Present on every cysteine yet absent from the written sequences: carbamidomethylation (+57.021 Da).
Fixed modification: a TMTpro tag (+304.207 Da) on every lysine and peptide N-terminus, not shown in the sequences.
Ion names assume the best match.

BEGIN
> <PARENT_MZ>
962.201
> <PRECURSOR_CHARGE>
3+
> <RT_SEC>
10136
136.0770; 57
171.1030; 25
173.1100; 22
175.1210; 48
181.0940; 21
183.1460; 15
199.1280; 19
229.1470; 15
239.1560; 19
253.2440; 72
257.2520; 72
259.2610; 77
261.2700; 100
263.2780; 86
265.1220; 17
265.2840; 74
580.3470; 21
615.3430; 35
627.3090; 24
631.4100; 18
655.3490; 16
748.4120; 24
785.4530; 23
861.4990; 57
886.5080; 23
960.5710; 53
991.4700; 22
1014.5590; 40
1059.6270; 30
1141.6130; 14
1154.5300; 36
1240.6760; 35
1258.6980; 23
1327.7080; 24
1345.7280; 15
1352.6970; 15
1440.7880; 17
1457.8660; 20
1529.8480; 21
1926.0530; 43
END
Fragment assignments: 175.12 y1, 615.34 y5, 785.45 y7, 886.51 y8, 1014.56 y9, 631.41 b3, 1258.70 b9, 1345.73 b10, 1529.85 b12, 1141.61 b8-H2O, 1240.68 b9-H2O, 1327.71 b10-H2O
Potential peptides:
1. QVVQDSPTVSLAEVLQTGLPETLR (fairly high)
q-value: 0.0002 | Observed mass: 2883.581 Da | Stretches of unproven order: Q1-V3, Q4-V9, L11-A12, E13-L15, G18-L19, P20-L23

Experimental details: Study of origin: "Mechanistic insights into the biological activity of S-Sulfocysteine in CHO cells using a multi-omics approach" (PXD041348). The sample derives from Cricetulus griseus. Sample details: run type: fraction series; strain: CHO-K1 GS; material: cells; extract: tryptic peptides, high pH reversed-phase fraction; fraction: fraction 3. Proteolysis: trypsin. Instrument of acquisition: timsTOF Pro.